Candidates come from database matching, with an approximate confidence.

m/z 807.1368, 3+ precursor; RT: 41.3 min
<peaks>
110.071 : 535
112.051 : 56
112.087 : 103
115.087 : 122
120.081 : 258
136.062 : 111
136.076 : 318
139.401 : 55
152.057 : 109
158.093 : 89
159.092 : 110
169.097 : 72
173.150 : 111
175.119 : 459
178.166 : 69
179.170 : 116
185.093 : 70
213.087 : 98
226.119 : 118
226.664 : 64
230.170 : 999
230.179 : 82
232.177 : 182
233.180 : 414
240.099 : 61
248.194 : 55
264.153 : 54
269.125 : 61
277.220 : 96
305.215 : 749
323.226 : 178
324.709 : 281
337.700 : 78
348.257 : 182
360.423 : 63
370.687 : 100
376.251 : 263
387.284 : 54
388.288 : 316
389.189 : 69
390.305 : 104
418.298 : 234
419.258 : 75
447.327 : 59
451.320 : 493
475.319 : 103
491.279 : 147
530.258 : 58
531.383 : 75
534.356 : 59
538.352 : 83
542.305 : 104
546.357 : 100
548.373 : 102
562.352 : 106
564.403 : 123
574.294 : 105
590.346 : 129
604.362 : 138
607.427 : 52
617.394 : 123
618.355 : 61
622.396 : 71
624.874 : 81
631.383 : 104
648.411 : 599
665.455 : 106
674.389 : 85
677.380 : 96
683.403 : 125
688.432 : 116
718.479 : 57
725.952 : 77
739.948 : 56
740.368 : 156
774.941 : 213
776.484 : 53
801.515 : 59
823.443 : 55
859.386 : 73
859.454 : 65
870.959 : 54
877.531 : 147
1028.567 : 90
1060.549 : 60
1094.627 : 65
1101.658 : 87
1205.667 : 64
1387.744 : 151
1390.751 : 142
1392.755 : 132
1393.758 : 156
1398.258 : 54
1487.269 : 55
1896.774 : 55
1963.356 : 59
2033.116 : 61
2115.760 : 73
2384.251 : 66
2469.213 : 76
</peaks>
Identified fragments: 451.320 y1 +K(+304.21); 564.403 y2 +L; 665.455 y3 +T; 376.251 b1 +(+304.21)-A; 475.319 b2 +V; 590.346 b3 +D; 562.352 b5²⁺ +K(+304.21)T; 683.403 b7²⁺ +NQ; 739.948 b8²⁺ +L; 776.484 y4-H2O; 877.531 y5-CH4SO; 348.257 a1; 447.327 a2; 305.215 intact tag
Top candidate: (+304.21)-AVDK(+304.21)TNQLM(+15.99)ETLK(+304.21), probability 90%
Modified residues: a TMTpro tag on the N-terminus, a TMTpro tag on K4, oxidation on M9 and a TMTpro tag on K13 | Calculated monoisotopic mass: 2418.3974 Da | Precursor mass error: -3.6 ppm | Matched intensity: 19% | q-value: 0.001 | Precursor neutral mass: 2418.389 Da

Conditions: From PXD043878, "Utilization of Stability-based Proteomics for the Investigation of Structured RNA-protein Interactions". The sample was prepared from Homo sapiens. Recorded for this sample: strain: LNCaP; material: nuclear lysate. Proteins were proteolysed with trypsin. Acquisition details: instrument Orbitrap Exploris 480, fragmentation HCD.